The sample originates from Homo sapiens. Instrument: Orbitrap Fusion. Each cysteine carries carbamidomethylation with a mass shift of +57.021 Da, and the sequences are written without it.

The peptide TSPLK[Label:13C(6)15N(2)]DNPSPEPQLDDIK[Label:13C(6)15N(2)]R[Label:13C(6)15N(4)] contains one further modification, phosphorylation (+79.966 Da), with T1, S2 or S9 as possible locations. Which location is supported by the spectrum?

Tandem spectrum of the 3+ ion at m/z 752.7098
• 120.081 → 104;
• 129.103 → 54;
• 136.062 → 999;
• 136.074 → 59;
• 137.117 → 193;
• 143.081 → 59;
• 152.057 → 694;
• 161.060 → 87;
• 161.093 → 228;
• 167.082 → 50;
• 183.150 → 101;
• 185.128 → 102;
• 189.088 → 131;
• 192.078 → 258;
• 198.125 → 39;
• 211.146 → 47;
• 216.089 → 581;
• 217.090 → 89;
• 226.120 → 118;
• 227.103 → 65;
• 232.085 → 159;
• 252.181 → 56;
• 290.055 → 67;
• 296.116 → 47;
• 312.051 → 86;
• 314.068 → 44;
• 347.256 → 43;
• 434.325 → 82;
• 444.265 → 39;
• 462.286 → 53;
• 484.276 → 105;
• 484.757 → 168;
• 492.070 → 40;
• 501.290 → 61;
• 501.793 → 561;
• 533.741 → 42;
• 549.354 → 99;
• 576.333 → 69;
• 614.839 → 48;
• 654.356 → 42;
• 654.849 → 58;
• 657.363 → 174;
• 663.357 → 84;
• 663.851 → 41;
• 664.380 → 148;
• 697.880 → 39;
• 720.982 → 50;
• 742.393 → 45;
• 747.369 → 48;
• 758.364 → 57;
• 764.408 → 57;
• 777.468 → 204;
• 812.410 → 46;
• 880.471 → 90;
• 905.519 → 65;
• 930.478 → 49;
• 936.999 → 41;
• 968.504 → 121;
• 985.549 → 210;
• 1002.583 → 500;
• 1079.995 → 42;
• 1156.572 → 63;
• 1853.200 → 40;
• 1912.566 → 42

S9 is the modified position, so the peptide reads TSPLK[Label:13C(6)15N(2)]DNPS[Phospho]PEPQLDDIK[Label:13C(6)15N(2)]R[Label:13C(6)15N(4)]. When tested against b2 at 189.088 and b7 at 764.408, the placement at S9 holds and the placement at S2 does not. Modification at S9 explains b2 at 189.088 and b7 at 764.408; modification at T1 does not.

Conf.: confident
Peak assignments: 161.093 is a2; 185.128 is y1; 189.088 is b2; 347.256 is internal PLK[Label:13C(6)15N(2)]; 434.325 is y3; 444.265 is y7-H2O++; 462.286 is internal PLK[Label:13C(6)15N(2)]D; 501.793 is y8++; 549.354 is y4; 576.333 is internal PLK[Label:13C(6)15N(2)]DN; 614.839 is y10++; 664.380 is y5; 697.880 is y12-H3PO4++; 747.369 is b7-NH3; 764.408 is b7; 777.468 is y6; 812.410 is y14-H3PO4++; 880.471 is y15-H3PO4++; 905.519 is y7; 930.478 is b9-H3PO4; 936.999 is y16-H3PO4++; 985.549 is y8-NH3; 1002.583 is y8; 1156.572 is b11-H3PO4